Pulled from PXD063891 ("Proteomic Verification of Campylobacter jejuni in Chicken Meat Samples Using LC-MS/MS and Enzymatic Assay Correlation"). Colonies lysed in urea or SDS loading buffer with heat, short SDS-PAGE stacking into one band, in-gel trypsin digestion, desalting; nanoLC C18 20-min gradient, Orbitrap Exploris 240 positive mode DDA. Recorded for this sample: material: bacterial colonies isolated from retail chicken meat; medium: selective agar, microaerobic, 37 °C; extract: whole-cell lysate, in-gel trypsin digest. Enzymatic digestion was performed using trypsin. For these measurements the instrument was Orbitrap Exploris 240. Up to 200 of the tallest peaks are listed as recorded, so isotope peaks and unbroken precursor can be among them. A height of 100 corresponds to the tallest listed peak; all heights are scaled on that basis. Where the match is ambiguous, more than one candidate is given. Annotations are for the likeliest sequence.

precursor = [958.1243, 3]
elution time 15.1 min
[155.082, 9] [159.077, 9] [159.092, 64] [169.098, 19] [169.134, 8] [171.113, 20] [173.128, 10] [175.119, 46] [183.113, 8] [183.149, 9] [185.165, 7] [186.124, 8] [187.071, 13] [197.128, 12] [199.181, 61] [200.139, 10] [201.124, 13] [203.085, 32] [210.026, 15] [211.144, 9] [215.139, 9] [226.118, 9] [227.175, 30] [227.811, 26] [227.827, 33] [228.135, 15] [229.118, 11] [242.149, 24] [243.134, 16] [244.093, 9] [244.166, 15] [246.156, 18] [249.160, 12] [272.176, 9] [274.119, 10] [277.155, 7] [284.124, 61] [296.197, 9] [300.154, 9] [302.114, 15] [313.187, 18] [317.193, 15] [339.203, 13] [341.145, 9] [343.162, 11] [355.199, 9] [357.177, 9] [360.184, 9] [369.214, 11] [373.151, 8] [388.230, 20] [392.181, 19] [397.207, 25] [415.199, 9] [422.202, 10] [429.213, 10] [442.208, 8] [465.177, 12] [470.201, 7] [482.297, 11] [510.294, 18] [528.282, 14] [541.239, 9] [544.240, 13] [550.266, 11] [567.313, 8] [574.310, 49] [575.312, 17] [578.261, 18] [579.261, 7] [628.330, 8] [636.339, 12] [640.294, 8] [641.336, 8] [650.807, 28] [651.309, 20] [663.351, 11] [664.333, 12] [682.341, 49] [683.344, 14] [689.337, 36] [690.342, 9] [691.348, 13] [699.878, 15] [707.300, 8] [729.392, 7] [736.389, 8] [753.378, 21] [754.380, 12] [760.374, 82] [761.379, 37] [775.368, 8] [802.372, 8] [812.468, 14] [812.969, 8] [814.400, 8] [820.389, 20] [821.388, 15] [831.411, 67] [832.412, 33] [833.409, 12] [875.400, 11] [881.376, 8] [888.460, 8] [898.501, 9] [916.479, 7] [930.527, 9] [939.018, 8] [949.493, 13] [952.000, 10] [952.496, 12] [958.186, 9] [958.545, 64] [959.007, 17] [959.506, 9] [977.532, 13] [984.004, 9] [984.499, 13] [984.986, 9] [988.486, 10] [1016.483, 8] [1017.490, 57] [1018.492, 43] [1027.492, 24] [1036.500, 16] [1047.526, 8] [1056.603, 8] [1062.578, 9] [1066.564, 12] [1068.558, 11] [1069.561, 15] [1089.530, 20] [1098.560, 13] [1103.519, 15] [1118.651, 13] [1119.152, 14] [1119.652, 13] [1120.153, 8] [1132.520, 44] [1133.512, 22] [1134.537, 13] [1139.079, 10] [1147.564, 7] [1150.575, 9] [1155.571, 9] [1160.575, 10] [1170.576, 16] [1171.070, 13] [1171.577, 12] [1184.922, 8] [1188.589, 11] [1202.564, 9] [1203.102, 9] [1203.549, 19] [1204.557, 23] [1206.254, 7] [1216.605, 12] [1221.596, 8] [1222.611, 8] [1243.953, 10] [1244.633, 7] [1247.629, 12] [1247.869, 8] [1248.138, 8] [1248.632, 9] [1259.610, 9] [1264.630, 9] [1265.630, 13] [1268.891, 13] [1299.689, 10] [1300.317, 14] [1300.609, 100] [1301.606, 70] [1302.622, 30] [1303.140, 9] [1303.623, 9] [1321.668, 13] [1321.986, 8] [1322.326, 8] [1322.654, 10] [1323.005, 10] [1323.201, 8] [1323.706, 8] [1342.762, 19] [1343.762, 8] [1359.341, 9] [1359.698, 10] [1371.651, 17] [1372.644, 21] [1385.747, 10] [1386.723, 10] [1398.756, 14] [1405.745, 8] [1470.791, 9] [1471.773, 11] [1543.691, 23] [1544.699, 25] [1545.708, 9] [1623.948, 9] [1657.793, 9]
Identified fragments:
y1+: 175.119
y2+: 246.156
y3+: 317.193
y4+: 388.230
y5+: 574.310
y6+: 689.337
y7+: 760.374
y8+: 831.411
y9+: 1017.490
y10+: 1132.520
y11+: 1203.549
y12+: 1300.609
y12++: 650.807
y13+: 1371.651
y15+: 1543.691
b2+: 277.155
b3+: 392.181
b4+: 578.261
b5+: 691.348
b6+: 820.389
b6-H2O+: 802.372
a2+: 249.160
a4+: 550.266
a5+: 663.351
internal GDA: 244.093
internal EPG: 284.124
internal GEL: 300.154
internal GDAP: 341.145
internal LGDA: 357.177
internal ADW: 373.151
internal LEPG: 397.207
internal DWL: 415.199
internal WLE: 429.213
internal YDW: 465.177
internal PADW: 470.201
internal PGELL: 510.294
internal PADWA: 541.239
internal DWLE: 544.240
internal PGELLG: 567.313
imm. W: 159.092
y5+ 13C: 575.312
b4+ 13C: 579.261
y12++ 13C: 651.309
y6+ 13C: 690.342
y7+ 13C: 761.379
b6+ 13C: 821.388
y8+ 13C: 832.412
y8+ 13C2: 833.409
y9+ 13C: 1018.492
y11+ 13C: 1204.557
y12+ 13C: 1301.606
y13+ 13C: 1372.644
y15+ 13C: 1544.699
y15+ 13C2: 1545.708
Suggested sequence: LYDWLEPGELLGDAPADWAADWAAAR (prob. 99%)
Chemical formula: C133H186N32O40
Share of listed intensity explained: 42%
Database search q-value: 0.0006
Neutral mass: 2871.351 Da
Order not shown by the fragments: L1-Y2, P7-L11, G12-D13